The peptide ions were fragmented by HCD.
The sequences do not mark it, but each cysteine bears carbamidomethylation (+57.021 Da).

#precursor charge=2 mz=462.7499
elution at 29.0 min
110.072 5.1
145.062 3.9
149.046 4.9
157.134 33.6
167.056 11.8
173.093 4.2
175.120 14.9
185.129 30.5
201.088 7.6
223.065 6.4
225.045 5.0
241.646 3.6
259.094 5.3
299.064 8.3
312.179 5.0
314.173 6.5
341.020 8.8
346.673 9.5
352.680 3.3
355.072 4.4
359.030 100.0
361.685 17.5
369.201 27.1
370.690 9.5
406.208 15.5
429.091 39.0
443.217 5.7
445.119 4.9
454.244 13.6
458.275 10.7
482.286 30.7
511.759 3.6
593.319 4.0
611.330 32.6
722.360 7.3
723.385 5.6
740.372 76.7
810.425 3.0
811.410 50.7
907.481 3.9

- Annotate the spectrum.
    175.120 y1
  312.179 y2
  369.201 y3
  482.286 y4
  241.646 y4++
  611.330 y5
  740.372 y6
  370.690 y6++
  811.410 y7
  406.208 y7++
  185.129 b2
  314.173 b3
  443.217 b4
  593.319 y5-H2O
  722.360 y6-H2O
  361.685 y6-H2O++
  157.134 a2
  173.093 internal-AE-CO
  201.088 internal-AE
  259.094 internal-EE
  110.072 imm(H)

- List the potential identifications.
  LAEELGHR - very strong, 99%

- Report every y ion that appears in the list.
  y1, y2, y3, y4, y5, y6 and y7.

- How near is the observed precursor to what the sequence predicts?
  Calculated m/z 462.7485 implies an error of +3.0 ppm.

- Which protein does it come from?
  Cyclin-dependent kinase inhibitor 2A (CDKN2A, P42771), residues 117 to 124.